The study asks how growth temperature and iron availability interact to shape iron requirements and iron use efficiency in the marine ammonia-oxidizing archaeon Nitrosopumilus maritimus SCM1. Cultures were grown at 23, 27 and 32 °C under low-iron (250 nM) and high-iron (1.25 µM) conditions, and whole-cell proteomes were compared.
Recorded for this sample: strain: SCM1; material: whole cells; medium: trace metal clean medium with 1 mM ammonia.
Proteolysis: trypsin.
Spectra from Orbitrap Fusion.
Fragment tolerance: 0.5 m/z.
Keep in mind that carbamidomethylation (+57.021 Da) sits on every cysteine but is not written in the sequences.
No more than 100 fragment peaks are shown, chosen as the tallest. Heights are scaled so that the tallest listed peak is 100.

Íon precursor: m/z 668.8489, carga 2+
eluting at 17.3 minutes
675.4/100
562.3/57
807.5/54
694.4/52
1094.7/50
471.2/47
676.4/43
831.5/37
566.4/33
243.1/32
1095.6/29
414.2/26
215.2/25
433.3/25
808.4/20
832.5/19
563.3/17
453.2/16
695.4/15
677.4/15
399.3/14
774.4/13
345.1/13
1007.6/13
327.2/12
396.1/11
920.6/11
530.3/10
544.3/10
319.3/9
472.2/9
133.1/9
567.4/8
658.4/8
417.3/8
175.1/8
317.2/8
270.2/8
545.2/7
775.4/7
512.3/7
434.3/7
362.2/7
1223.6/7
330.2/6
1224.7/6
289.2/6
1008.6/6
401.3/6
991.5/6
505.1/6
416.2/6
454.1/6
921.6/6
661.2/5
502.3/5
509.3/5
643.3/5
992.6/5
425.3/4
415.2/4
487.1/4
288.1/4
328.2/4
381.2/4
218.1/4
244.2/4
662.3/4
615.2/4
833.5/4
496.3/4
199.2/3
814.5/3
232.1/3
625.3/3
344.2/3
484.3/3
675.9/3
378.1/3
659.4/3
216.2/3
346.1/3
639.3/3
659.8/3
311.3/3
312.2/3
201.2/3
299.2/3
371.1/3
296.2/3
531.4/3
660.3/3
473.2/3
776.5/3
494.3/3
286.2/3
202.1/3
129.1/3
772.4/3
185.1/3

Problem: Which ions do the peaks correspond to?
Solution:
  175.1 y1
  215.2 a2
  243.1 b2
  289.2 y2
  330.2 b3
  399.3 b4-H2O
  417.3 b4
  502.3 a5
  509.3 y4
  512.3 b5-H2O
  530.3 b5
  531.4 b5 13C
  566.4 y5
  567.4 y5 13C
  694.4 y6
  695.4 y6 13C
  807.5 y7
  808.4 y7 13C
  920.6 y8
  921.6 y8 13C
  1007.6 y9
  1008.6 y9 13C
  1094.7 y10
  1095.6 y10 13C
  1223.6 y11
  1224.7 y11 13C

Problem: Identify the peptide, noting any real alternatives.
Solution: IESSLIQGGYNR
Match confidence: 0.99

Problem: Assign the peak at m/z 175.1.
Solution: The peak at m/z 175.1 is y1: the last residue (R), charge 1+.

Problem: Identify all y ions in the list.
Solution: y1, y2, y4, y5, y6, y7, y8, y9, y10 and y11.